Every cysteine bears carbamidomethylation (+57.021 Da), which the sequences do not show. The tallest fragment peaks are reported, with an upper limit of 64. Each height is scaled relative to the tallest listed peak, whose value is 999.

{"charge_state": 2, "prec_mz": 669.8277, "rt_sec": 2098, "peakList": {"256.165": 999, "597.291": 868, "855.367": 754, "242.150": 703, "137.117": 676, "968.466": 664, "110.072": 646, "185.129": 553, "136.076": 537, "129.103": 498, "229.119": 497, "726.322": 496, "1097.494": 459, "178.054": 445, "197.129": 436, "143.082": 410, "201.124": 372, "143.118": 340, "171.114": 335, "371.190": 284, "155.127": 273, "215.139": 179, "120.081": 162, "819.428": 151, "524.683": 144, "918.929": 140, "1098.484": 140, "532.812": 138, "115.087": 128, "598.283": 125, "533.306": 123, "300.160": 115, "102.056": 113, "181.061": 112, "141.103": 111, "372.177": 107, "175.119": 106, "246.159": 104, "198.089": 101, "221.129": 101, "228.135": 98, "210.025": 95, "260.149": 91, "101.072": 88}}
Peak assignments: 185.13 = y1, 256.17 = y2, 597.29 = y5, 726.32 = y6, 855.37 = y7, 1097.49 = y9, 143.08 = b2, 242.15 = b3, 371.19 = b4, 968.47 = b9, 115.09 = a2, 143.12 = int(AV-CO), 171.11 = int(AV), 201.12 = int(VE-CO), 229.12 = int(VE), 372.18 = int(ELE), 102.06 = immonium E
Candidate sequences:
1. AAVELEEPEDAR[+10.0083] (prob. 99%)
Modifications: a heavy SILAC label on R12
Elemental formula: C49[13C]6H89N11[15N]4O23
Theoretical neutral mass: 1337.6338 Da
Error: +5.2 ppm
Share of listed intensity explained: 58%
Cleavages seen: 9 of 11
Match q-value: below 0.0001
From protein: Pre-mRNA-processing factor 6 (PRPF6, O94906)
Neutral mass: 1337.641 Da
Order taken from the database: P8-E9

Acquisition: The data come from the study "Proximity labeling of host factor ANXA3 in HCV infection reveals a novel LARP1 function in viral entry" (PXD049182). SILAC-labeled Huh7.5 cells, biotin labeling, streptavidin pull-down of mixed light/heavy lysates, SDS-PAGE and in-gel trypsin digestion; nanoAcquity C18 60 min gradient, Q Exactive DDA top15 HCD. Sample details: organism: Homo sapiens; hepatitis C virus; strain: Huh7.5; material: cell lysate streptavidin pull-down; extract: biotinylated proteins, streptavidin enrichment, in-gel trypsin digest. The proteins were cleaved with trypsin. Fragmentation: HCD; instrument: Q Exactive.